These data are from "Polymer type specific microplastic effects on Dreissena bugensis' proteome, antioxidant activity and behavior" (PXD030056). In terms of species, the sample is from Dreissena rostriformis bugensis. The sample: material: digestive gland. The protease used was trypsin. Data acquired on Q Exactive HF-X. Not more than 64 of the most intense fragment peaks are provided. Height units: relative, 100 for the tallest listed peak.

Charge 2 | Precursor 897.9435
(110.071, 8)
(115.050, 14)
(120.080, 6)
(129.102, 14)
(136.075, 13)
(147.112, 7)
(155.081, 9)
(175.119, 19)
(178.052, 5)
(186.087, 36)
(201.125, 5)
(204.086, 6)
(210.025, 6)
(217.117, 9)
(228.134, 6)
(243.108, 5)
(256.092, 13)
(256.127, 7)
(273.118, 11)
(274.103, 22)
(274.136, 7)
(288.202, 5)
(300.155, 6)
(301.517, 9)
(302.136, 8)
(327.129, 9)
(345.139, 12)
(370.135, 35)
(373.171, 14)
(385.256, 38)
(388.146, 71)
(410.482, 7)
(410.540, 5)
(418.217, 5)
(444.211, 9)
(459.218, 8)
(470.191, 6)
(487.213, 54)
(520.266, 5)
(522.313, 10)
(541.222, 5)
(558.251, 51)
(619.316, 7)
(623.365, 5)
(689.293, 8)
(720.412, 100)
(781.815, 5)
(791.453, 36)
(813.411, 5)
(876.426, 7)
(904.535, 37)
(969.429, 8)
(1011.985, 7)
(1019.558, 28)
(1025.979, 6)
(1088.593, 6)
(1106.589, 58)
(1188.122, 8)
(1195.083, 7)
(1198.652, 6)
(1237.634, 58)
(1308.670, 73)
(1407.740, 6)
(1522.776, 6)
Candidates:
1) [+43.0058]-AASDVAMSDLAPTHPIR - good
Elemental formula: C75H123N23O26S; Calculated monoisotopic mass: 1793.8730 Da; Precursor mass error: -0.3 ppm; Share of listed intensity explained: 78%; Bonds covered: 16 of 16; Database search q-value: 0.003; Measured neutral mass: 1793.872 Da; Order taken from the database: none
Assignments: 720.412 y6; 1308.670 y12; 388.146 b4; 1106.589 y10; 1237.634 y11; 487.213 b5; 558.251 b6; 385.256 y3; 904.535 y8; 186.087 b2; 791.453 y7; 370.135 b4-H2O; 1019.558 y9; 274.103 int(ASD); 175.119 y1; 373.171 int(ASDV); 115.050 b1; 256.092 int(ASD-H2O); 273.118 b3; 522.313 y4; 302.136 int(SDV); 110.071 Imm-H; 689.293 b7; 459.218 a5; 619.316 y11^2; 1522.776 y14; 1088.593 y10-H2O; 300.155 int(DLA); 1407.740 y13; 623.365 y5; 288.202 y2